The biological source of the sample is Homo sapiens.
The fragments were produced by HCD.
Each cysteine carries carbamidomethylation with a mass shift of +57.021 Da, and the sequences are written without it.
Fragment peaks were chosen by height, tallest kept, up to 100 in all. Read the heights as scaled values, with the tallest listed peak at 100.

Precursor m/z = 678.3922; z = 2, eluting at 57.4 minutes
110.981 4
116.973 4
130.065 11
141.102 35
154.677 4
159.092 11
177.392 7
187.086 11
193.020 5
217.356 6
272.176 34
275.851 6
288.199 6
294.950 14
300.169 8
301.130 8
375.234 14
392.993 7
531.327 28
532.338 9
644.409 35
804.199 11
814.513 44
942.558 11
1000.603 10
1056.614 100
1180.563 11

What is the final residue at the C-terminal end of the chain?
R, arginine.

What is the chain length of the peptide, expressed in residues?
The peptide is 13 residues long.

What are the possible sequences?
LWGGQGLLGVSIR
How sure: almost certain
Also possible: n/a

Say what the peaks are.
mz,ion
159.092,imm. W
272.176,a2
288.199,y2
300.169,b2
301.130,int(WGG)
375.234,y3
531.327,y5
644.409,y6
814.513,y8
942.558,y9
1056.614,y11